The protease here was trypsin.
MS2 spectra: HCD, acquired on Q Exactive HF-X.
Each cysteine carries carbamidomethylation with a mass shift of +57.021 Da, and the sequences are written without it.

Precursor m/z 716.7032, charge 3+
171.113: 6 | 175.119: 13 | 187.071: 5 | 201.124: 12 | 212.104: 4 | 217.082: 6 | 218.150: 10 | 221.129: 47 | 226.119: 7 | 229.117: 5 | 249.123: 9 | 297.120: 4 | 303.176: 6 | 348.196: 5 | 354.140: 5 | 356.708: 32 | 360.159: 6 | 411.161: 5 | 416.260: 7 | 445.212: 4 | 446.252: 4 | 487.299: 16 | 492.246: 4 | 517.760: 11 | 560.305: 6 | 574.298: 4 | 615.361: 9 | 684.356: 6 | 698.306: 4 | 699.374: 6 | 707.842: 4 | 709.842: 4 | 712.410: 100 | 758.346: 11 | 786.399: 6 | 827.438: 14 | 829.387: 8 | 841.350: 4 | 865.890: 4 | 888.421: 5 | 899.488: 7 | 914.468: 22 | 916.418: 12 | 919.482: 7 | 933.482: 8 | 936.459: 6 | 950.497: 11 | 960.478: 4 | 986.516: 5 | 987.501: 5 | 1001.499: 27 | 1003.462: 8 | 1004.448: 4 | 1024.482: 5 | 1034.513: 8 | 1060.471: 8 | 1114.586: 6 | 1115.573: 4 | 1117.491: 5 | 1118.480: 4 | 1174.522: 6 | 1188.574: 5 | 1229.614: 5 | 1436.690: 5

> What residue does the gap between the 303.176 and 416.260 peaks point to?
Taking the difference yields 113.084, in agreement with leucine or isoleucine (L/I), residue mass 113.084.

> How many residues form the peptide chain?
It has 19 residues.

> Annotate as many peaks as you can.
internal GI at 171.113, y1 at 175.119, internal EG at 187.071, internal LS at 201.124, a2 at 221.129, internal PQ at 226.119, internal ID at 229.117, b2 at 249.123, y2 at 303.176, y6-NH3++ at 348.196, y6++ at 356.708, y3 at 416.260, y4 at 487.299, b4 at 492.246, b9++ at 517.760, b10++ at 574.298, y5 at 615.361, b13-H2O++ at 709.842, y6 at 712.410, y7 at 827.438, y8 at 914.468, b8 at 919.482, y17++ at 950.497, b18++ at 987.501, y9 at 1001.499, b9 at 1034.513, y10 at 1114.586, y11 at 1229.614, b13 at 1436.690

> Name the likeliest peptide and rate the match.
TFKDKEGIDLSSDPQALQR
Confidence in the match: confident

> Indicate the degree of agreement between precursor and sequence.
That is an error of +0.9 ppm, since the calculated m/z is 716.7026.